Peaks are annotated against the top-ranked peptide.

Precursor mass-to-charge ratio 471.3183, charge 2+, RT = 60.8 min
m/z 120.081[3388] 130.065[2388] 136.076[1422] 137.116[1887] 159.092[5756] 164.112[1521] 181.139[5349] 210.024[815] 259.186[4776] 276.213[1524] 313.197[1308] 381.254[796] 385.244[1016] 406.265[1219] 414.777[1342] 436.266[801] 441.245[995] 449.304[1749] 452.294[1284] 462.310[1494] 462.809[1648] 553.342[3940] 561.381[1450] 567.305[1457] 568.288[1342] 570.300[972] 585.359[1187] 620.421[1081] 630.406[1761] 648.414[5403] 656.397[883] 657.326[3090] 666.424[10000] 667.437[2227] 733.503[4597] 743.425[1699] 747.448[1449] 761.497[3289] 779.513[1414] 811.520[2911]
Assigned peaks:
181.139 y1
381.254 y3
452.294 y4
553.342 y5
666.424 y6
414.777 y7(2+)
276.213 b2
561.381 b5
648.414 b6
761.497 b7
164.112 y1-17
811.520 y7-17
406.265 y7-17(2+)
259.186 b2-17
630.406 b6-18
620.421 a6
733.503 a7
462.310 parent-18(2+)
462.809 parent-17(2+)
Top hit: LR[Label:13C(6)]LTASLR[Label:13C(6)]
Assignment confidence: almost certain, 99%
Mods: a heavy SILAC label on R2 and a heavy SILAC label on R8
Elemental formula: C28[13C]12H76N14O11
Calculated mass: 940.6221 Da
Precursor error: -0.0 ppm
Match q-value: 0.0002
Order taken from the database: none

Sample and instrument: The protease used was trypsin. Data were collected with HCD fragmentation on Orbitrap Fusion.